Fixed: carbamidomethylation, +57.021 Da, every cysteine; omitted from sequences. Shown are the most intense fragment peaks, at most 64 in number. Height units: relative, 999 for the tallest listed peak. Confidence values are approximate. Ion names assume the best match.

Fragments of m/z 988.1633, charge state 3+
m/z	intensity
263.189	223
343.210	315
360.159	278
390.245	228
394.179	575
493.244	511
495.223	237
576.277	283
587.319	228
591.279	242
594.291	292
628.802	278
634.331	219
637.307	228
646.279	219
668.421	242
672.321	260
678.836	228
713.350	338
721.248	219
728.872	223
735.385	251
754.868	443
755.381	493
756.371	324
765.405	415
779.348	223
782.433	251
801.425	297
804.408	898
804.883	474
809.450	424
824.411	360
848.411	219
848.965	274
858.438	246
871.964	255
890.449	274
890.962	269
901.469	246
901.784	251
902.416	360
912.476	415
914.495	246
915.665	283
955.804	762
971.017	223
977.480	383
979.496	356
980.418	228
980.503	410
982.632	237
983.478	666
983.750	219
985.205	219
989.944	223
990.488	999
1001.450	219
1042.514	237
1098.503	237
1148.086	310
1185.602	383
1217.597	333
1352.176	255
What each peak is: 343.21 [y3], 394.18 [b3], 493.24 [b4], 576.28 [b5-H2O], 594.29 [b5], 754.87 [b13++], 765.41 [y6], 804.41 [b14++], 912.48 [y7]
Best candidate: VYMVTPDKDFAQLVSENIFMYKPAR 90%
Calculated monoisotopic mass: 2961.4769 Da; Precursor mass error: -3.0 ppm; Backbone bonds with an ion: 8 of 24; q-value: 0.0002; Observed mass: 2961.468 Da; Order taken from the database: V1-M3, P6-L13, S15-I18, M20-K22, P23-R25

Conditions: The sample was sourced from Flavobacterium sp. F52. Conditions of this sample: strain: DSM2064 (UW101); material: whole cells; medium: minimal A medium with xyloglucan. The enzyme used for digestion was trypsin. MS/MS acquired on Orbitrap Fusion.